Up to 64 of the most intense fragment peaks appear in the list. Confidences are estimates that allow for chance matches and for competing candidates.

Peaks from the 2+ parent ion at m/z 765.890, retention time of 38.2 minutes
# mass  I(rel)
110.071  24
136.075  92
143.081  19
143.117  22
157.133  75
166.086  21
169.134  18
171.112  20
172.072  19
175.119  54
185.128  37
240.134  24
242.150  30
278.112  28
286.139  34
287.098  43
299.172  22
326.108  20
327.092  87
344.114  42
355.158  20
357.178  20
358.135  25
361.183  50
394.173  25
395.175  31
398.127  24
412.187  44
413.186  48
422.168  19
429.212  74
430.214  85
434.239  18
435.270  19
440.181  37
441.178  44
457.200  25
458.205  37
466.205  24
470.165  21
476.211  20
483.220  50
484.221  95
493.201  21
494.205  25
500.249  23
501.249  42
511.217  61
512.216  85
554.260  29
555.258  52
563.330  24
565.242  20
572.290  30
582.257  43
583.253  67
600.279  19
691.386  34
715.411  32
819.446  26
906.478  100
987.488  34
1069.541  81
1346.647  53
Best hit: ALGGYYSQQQFLR
Certainty: 0.99
Could also be: none found
Mods: none; Elemental formula: C70H103N19O20; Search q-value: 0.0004; Neutral mass: 1529.765 Da; Order not shown by the fragments: A1-L2, F11-L12
Assignments: 136.075 -> imm Y, 157.133 -> a2, 175.119 -> y1, 185.128 -> b2, 242.150 -> b3, 278.112 -> GGY internal, 299.172 -> b4, 435.270 -> y3, 441.178 -> GGYY internal, 563.330 -> y4, 691.386 -> y5, 819.446 -> y6, 906.478 -> y7, 1069.541 -> y8, 1346.647 -> y11

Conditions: Proteins were cut into peptides with trypsin. Instrument: Q Exactive, HCD.